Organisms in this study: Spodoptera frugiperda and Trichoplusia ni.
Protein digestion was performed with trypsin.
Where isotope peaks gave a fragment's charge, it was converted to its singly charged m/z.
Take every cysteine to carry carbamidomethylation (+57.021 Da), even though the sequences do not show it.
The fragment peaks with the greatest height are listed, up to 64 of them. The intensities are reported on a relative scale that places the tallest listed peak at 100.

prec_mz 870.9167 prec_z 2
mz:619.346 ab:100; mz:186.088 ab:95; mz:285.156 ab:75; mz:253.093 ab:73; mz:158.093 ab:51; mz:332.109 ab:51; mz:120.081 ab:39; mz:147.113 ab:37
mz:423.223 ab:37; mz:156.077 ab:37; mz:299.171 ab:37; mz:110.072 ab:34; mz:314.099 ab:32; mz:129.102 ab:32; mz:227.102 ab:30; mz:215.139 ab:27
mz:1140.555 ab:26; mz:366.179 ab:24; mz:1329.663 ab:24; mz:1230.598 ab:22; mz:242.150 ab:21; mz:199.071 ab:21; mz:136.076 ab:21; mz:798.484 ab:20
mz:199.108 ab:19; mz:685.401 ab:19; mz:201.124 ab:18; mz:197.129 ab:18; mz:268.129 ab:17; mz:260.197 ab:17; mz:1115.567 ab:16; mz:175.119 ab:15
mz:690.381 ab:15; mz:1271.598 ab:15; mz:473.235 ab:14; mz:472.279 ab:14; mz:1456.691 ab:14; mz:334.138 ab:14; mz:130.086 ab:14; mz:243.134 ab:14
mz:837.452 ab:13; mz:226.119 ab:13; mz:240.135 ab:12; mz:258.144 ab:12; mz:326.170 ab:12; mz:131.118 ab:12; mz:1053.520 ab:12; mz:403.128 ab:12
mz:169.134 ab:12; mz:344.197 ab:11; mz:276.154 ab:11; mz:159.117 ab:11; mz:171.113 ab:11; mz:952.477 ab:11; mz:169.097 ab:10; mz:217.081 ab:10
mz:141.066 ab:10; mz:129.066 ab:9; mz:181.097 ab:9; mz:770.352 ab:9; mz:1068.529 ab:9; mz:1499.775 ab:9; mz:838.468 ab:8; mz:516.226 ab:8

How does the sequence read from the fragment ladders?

The precursor sits at m/z 870.9167 with charge 2+, so the neutral mass is 1739.819 Da.

y series, C-terminal residue first, counted from water plus a proton (19.018):
y1 147.113: +128.095 = K
y2 276.154: +129.041 = E
y3 423.223: +147.069 = F
y5 619.346: +196.123 = a gap, perhaps P + V
y6 690.381: +71.035 = A
y7 837.452: +147.071 = F
y8 952.477: +115.025 = D
y9 1053.520: +101.043 = T
y10 1140.555: +87.035 = S
y11 1271.598: +131.043 = M
y13 1456.691: +185.093 = a gap, perhaps A + N, or G + Q
From the last y ion to the whole peptide (MH+): 284.14 = a gap, perhaps F + H

In the b series, reading runs from the N-terminus and begins at a proton (1.007):
b2 186.088: +185.081 = a gap, perhaps A + N, or G + Q
b3 285.156: +99.068 = V

Sequence with mass gaps: <gap 185.081>V<gap 185.093>MSTDFA<gap 196.123>FEK.

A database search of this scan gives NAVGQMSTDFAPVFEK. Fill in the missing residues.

NA accounts for the 185.081 gap (calc. 185.080).
GQ accounts for the 185.093 gap (calc. 185.080).
PV accounts for the 196.123 gap (calc. 196.121).
Peptide mass: 1739.819 Da (calculated).

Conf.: high, 99%
Assigned peaks: 120.081 (imm(F)), 129.102 (y1-H2O), 130.086 (y1-NH3), 147.113 (y1), 158.093 (a2), 169.097 (internal-AP), 169.134 (internal-PV-CO), 171.113 (internal-AV), 186.088 (b2), 197.129 (internal-PV), 199.071 (internal-TD-H2O), 217.081 (internal-TD), 258.144 (y2-H2O), 268.129 (b3-NH3), 276.154 (y2), 285.156 (b3), 334.138 (internal-DFA), 344.197 (internal-PVF), 423.223 (y3), 619.346 (y5), 690.381 (y6), 837.452 (y7), 952.477 (y8), 1053.520 (y9), 1140.555 (y10), 1271.598 (y11), 1456.691 (y13)